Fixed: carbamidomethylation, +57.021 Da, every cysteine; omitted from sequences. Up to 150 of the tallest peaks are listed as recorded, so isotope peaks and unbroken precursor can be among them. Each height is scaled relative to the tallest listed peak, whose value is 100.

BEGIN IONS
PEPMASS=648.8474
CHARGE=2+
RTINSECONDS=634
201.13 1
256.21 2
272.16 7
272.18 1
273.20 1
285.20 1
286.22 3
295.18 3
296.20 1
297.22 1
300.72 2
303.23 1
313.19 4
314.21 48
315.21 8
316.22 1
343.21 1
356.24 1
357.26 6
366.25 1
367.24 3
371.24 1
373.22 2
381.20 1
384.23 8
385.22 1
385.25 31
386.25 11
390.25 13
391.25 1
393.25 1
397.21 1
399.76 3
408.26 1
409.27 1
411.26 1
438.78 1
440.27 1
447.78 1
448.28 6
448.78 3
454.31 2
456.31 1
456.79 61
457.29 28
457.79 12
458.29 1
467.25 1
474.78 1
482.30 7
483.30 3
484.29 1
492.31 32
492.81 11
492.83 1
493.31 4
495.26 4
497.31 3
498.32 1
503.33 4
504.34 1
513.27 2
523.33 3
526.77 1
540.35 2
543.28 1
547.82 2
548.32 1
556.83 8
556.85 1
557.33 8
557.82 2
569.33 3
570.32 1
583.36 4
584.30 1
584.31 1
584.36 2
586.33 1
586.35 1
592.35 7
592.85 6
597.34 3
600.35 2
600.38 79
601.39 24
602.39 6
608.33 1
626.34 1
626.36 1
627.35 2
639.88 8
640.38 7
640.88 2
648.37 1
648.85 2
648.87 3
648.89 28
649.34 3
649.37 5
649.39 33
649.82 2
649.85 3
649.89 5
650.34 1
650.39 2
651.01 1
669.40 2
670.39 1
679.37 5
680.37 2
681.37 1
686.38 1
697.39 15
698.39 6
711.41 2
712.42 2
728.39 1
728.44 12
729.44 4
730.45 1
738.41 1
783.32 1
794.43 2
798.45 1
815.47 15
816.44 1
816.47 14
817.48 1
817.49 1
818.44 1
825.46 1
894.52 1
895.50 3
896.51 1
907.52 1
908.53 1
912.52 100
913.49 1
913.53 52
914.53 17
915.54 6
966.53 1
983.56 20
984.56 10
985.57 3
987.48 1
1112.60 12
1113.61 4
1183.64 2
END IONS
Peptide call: LAEAPSQPLSQR
Reliability: confident
Mods: none; Calculated monoisotopic mass: 1295.6834 Da; Mass error: -2.4 ppm; Matched intensity: 58%; Cleavages seen: 9 of 11; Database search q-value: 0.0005; Taxon: Saccharomyces cerevisiae; Cleavage: one end was not made by the enzyme; Residues whose order the peaks leave open: S10-R12
Ion assignments: b3 (314.21), a4 (357.26), b4-H2O (367.24), b4 (385.25), b4 13C (386.25), y3 (390.25), y3 13C (391.25), a5 (454.31), y8 2+ (456.79), b5 (482.30), b5 13C (483.30), y9 2+ (492.31), y4 (503.33), y4 13C (504.34), y10 2+ (556.83), b6 (569.33), b6 13C (570.32), y11 2+ (592.35), y5 (600.38), y5 13C (601.39), precursor-H2O 2+ (639.88), a7 (669.40), b7-H2O (679.37), b7 (697.39), b7 13C (698.39), y6-NH3 (711.41), y6 (728.44), y6 13C (729.44), y7 (815.47), y7 13C (816.44), y8-NH3 (895.50), y8-NH3 13C (896.51), y8 (912.52), y8 13C (913.49), y9 (983.56), y9 13C (984.56), y10 (1112.60), y10 13C (1113.61)

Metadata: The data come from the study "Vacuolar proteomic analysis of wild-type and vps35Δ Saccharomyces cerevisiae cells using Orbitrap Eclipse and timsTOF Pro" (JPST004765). Species of origin: Saccharomyces cerevisiae. Digested with trypsin. Low-resolution MS/MS; allow 0.5 m/z on fragment masses.